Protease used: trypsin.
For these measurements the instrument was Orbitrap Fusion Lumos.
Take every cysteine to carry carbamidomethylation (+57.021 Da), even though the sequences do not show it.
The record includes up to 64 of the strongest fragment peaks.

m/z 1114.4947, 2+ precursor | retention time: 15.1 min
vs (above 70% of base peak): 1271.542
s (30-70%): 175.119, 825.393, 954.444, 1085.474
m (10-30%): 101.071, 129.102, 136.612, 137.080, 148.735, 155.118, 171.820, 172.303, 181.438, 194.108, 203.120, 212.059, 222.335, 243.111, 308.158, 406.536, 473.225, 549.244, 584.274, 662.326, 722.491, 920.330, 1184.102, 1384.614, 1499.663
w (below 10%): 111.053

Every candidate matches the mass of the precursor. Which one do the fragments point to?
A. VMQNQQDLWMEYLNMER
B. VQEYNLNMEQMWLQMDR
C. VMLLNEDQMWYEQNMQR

The answer is A, VMQNQQDLWMEYLNMER. The b and y ion matches total 10 for A, 3 for B and 1 for C.

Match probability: 90%
Peak identities: 101.071 is imm. Q, 175.119 is y1, 203.120 is a2, 243.111 is QN internal, 473.225 is b4, 549.244 is y4, 662.326 is y5, 825.393 is y6, 954.444 is y7, 1085.474 is y8, 1271.542 is y9, 1384.614 is y10, 1499.663 is y11